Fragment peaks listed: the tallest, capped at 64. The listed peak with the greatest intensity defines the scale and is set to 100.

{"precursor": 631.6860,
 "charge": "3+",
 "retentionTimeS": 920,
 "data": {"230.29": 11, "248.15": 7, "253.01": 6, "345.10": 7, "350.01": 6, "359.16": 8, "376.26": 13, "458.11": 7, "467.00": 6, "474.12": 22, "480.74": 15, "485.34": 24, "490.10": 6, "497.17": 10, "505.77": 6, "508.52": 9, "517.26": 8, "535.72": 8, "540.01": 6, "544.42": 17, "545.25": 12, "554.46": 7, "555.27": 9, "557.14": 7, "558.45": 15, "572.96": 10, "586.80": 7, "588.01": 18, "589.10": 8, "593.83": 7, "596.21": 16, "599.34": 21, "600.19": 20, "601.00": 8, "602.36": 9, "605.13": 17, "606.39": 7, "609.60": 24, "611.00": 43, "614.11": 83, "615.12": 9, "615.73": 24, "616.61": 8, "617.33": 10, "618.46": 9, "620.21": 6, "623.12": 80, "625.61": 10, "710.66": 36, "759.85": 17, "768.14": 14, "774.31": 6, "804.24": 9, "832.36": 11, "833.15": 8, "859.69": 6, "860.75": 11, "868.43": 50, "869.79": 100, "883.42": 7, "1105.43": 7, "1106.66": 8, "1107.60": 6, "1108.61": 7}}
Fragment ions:
376.26 y1 +K[+229.1629]
710.66 y7 2+
768.14 y8 2+ +D
480.74 b4 2+
474.12 b2 or y7 3+
Leading candidate: [+229.1629]-EDK[+229.1629]EEEK[+42.0106]EK[+229.1629]
Est. probability: 0.99
Mods: a TMT 6/10/11-plex tag on the N-terminus, a TMT 6/10/11-plex tag on K3, acetylation on K7 and a TMT 6/10/11-plex tag on K9
Formula: C73[13C]12H140N15[15N]3O29
Share of listed intensity explained: 10%
Observed mass: 1892.036 Da
Residues whose order the peaks leave open: K3-E4, E5-E8

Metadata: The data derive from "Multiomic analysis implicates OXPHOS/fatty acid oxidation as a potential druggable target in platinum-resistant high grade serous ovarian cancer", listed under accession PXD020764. The sample analysed here came from Homo sapiens. Sample details: material: cells; health: high grade serous ovarian cancer; extract: acetyl-lysine peptide enrichment (acetylome); multiplexed conditions: cell line pairs (platinum-sensitive and resistant), carboplatin 8 h, 24 h or vehicle, plus bridge channel. The digesting enzyme was trypsin. The measurements used Orbitrap Fusion as the mass spectrometer and CID for fragmentation. The fragment scans are low resolution (about ±0.5 m/z).